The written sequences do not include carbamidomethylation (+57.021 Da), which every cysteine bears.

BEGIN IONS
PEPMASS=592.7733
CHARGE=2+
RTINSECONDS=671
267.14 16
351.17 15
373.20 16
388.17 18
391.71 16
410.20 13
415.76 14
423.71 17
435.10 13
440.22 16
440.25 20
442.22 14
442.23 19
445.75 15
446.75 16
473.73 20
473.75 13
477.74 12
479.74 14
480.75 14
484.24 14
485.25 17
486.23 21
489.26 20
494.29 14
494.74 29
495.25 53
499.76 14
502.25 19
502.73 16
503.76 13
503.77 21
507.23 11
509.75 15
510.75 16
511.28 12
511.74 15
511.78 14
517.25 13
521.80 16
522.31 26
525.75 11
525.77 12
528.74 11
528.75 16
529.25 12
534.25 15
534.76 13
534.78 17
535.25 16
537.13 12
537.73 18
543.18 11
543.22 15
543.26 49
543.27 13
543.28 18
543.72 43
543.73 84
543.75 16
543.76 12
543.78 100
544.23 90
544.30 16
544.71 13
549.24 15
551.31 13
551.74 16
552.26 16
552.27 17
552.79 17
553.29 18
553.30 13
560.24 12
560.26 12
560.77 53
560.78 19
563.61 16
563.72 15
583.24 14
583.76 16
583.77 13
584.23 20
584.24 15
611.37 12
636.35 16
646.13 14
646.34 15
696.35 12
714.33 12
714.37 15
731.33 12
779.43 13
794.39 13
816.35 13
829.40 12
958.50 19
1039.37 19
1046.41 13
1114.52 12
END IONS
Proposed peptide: AGLQM[+15.9949]KS[+79.9663]PEK - highly likely
Modified residues: oxidation on M5 and phosphorylation on S7; Mass error: +1.0 ppm; Bonds covered: 3 of 9; Protein: Pygopus homolog 2 (PYGO2, Q9BRQ0); Location: 34-43; Observed mass: 1183.532 Da; Residues the ladder does not order: A1-G2, L3-M5, K6-S7, P8-K10
Annotated peaks: y3 = 373.20, y4-H3PO4 = 442.23, b5 = 517.25, y8 2+ = 528.74, y8 2+ isotope = 529.25, p-H3PO4 2+ = 543.78, p-H2O 2+ = 583.76, b7-H3PO4 = 714.37, y8-H3PO4 = 958.50

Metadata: The sample material stems from Homo sapiens. The sample: strain: HEK293T; material: cell lysate; extract: TiO2 phosphopeptide enrichment; genotype: GFP only (control). The enzyme used for digestion was trypsin.